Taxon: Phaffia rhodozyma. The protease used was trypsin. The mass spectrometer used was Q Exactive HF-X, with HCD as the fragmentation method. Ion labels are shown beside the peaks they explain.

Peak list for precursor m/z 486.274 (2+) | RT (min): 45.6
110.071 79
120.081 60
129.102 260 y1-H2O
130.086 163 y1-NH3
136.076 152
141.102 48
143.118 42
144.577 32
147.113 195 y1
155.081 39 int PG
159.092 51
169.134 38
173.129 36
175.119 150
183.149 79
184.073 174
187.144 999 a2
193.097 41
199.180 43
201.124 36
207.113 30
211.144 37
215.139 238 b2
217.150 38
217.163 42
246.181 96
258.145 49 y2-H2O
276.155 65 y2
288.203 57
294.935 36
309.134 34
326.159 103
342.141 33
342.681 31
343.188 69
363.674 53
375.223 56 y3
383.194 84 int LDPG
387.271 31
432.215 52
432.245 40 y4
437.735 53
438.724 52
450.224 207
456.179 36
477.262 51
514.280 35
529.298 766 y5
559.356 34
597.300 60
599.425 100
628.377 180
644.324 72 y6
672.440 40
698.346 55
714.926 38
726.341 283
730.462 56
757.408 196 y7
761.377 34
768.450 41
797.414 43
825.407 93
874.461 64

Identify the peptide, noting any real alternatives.
TLLDPGVEK, 0.99

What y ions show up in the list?
y1, y2, y3, y4, y5, y6 and y7.

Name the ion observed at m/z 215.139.
m/z 215.139 is due to b2, that is, the first 2 residues (TL), charge 1+.

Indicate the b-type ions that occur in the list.
b2.

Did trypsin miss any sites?
No.